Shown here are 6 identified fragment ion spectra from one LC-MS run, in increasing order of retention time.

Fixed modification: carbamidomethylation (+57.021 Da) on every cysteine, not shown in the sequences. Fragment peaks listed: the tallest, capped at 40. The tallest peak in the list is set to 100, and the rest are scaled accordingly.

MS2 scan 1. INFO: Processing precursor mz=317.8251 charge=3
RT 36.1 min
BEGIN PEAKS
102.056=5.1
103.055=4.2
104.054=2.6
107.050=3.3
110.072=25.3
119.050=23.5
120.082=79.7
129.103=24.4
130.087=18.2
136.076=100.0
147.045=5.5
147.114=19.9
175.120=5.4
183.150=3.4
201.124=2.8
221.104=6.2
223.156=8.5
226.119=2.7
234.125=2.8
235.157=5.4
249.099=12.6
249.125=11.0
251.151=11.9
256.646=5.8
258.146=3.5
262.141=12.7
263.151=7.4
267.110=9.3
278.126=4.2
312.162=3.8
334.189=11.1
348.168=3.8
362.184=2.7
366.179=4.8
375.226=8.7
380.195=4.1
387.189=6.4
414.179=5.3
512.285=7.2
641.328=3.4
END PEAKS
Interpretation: YFEHLDK (confidence 0.99)
From protein: Glycolipid 2-alpha-mannosyltransferase 1 (MNT1, Q00310)
Stretches of unproven order: Y1-F2
Labelled peaks: 147.114 -> y1, 262.141 -> y2, 375.226 -> y3, 512.285 -> y4, 256.646 -> y4^2+, 641.328 -> y5, 129.103 -> y1-H2O, 130.087 -> y1-NH3, 312.162 -> y5-H2O^2+, 223.156 -> int HL-CO, 249.099 -> int EH-H2O, 251.151 -> int HL, 267.110 -> int EH, 362.184 -> int EHL-H2O, 366.179 -> int HLD, 380.195 -> int EHL, 414.179 -> int FEH, 102.056 -> E immonium, 110.072 -> H immonium, 120.082 -> F immonium, 136.076 -> Y immonium

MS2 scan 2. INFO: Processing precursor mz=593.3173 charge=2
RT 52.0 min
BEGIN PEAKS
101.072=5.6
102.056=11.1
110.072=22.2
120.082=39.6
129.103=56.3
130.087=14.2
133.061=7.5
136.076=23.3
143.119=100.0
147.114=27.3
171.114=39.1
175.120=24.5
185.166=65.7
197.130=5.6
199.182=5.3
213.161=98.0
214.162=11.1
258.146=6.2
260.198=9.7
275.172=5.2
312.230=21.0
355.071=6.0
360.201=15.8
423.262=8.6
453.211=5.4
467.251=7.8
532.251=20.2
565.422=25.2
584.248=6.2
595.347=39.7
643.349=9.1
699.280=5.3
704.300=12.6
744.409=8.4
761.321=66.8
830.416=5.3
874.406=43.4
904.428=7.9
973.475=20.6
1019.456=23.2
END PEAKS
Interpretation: VLVLGGDGDNAR (confidence 0.99)
From protein: Phosphatidyl synthase (CAALFM_C105160CA, A0A1D8PDH0)
Stretches of unproven order: V1-L2, G6-D7, G8-D9, N10-A11
Labelled peaks: 175.120 -> y1, 360.201 -> y3, 532.251 -> y5, 704.300 -> y7, 761.321 -> y8, 874.406 -> y9, 973.475 -> y10, 213.161 -> b2, 312.230 -> b3, 185.166 -> a2, 143.119 -> int LG-CO, 171.114 -> int LG

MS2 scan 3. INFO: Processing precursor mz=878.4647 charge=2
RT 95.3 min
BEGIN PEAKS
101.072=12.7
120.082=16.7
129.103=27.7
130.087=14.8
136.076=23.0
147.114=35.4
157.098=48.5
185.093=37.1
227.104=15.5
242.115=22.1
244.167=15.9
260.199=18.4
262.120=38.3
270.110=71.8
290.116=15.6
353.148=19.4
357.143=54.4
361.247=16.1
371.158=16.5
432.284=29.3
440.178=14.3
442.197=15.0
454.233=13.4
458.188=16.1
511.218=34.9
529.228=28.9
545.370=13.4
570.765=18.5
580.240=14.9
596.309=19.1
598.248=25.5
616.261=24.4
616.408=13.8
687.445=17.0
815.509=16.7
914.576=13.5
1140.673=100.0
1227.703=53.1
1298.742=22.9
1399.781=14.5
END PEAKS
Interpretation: SPGDTASPEVQAAIATIK (confidence 0.99)
From protein: Mitochondrial 37S ribosomal protein MRPS28 (CAALFM_CR01370CA, A0A1D8PRY0)
Stretches of unproven order: S1-P2, P8-E9
Labelled peaks: 147.114 -> y1, 260.199 -> y2, 361.247 -> y3, 432.284 -> y4, 545.370 -> y5, 616.408 -> y6, 687.445 -> y7, 815.509 -> y8, 914.576 -> y9, 1140.673 -> y11, 1227.703 -> y12, 1298.742 -> y13, 1399.781 -> y14, 185.093 -> b2, 242.115 -> b3, 357.143 -> b4, 458.188 -> b5, 529.228 -> b6, 616.261 -> b7, 129.103 -> y1-H2O, 130.087 -> y1-NH3, 440.178 -> b5-H2O, 511.218 -> b6-H2O, 598.248 -> b7-H2O, 157.098 -> a2, 227.104 -> int PE, 270.110 -> int PGD, 371.158 -> int PGDT, 442.197 -> int PGDTA, 454.233 -> int PEVQ, 596.309 -> int PEVQAA, 101.072 -> Q immonium

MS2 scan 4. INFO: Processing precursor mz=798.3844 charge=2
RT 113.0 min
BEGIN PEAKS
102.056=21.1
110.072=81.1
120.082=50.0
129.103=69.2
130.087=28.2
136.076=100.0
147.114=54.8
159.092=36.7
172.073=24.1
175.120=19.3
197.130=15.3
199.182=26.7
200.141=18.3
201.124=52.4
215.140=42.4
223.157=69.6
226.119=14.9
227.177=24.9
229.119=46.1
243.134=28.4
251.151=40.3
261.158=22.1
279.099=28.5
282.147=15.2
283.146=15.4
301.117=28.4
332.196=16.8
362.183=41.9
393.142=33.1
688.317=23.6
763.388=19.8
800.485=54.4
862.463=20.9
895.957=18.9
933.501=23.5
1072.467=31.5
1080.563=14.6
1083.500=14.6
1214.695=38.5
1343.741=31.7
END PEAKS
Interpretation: NGELVEEELYSWK (confidence 0.90)
From protein: Oxysterol-binding protein related protein (OSH2, A0A1D8PE79)
Stretches of unproven order: N1-G2, L4-V5, E6-W12
Labelled peaks: 147.114 -> y1, 1083.500 -> y8, 172.073 -> b2, 301.117 -> b3, 129.103 -> y1-H2O, 130.087 -> y1-NH3, 102.056 -> E immonium, 136.076 -> Y immonium, 159.092 -> W immonium

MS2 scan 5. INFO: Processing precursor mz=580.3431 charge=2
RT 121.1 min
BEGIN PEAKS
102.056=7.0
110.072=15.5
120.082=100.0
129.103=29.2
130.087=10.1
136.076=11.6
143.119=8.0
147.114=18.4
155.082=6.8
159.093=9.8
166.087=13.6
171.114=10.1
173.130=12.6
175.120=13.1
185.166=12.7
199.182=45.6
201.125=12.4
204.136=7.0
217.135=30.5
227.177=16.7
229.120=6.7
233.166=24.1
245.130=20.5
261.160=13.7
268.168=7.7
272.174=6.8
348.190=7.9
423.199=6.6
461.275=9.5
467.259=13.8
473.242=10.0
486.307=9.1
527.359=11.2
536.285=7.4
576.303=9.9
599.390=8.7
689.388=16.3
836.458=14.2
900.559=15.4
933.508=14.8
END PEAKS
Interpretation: LLPFIDLSNK (confidence 0.99)
From protein: U3 small nucleolar RNA-associated protein 10 (UTP10, Q59ZX6)
Stretches of unproven order: none
Labelled peaks: 147.114 -> y1, 261.160 -> y2, 348.190 -> y3, 461.275 -> y4, 576.303 -> y5, 689.388 -> y6, 836.458 -> y7, 933.508 -> y8, 467.259 -> y8^2+, 227.177 -> b2, 129.103 -> y1-H2O, 130.087 -> y1-NH3, 199.182 -> a2, 173.130 -> int LS-CO, 201.125 -> int LS, 217.135 -> int PF-CO, 229.120 -> int ID, 245.130 -> int PF, 473.242 -> int PFID, 120.082 -> F immonium

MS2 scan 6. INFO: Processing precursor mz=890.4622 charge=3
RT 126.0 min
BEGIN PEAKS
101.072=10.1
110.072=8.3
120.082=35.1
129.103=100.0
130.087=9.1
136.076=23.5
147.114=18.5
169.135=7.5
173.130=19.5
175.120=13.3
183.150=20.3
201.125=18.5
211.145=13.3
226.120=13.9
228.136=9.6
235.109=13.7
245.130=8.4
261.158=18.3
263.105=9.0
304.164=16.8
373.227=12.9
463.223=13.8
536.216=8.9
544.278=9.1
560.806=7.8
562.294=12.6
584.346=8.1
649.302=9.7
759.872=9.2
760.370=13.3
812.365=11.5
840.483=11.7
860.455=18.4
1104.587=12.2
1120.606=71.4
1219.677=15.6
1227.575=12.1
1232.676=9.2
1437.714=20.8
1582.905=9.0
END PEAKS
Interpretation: KLNIDFEPFKPINTSLYLCDNK (confidence 0.99)
From protein: Translation termination factor eRF1 (ERF1, Q59ZH8)
Stretches of unproven order: K1-D5, F6-E7, P8-F9, P11-I12, N13-L16, C19-D20
Labelled peaks: 147.114 -> y1, 261.158 -> y2, 536.216 -> y4, 649.302 -> y5, 812.365 -> y6, 1227.575 -> y10, 1437.714 -> y12, 584.346 -> b5, 860.455 -> b7, 1104.587 -> b9, 1232.676 -> b10, 129.103 -> y1-H2O, 130.087 -> y1-NH3, 544.278 -> b9-NH3^2+, 373.227 -> int PFK, 120.082 -> F immonium, 136.076 -> Y immonium

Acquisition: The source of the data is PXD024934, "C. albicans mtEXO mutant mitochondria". The sample was sourced from Candida albicans. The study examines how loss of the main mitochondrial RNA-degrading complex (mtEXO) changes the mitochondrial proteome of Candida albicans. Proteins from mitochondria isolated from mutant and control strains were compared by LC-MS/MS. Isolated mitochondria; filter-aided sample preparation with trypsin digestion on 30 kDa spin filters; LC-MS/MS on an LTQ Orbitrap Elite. The sample: material: isolated mitochondria; extract: FASP trypsin digest. Proteins were digested with trypsin. Instrument: LTQ Orbitrap Elite; fragmentation: HCD.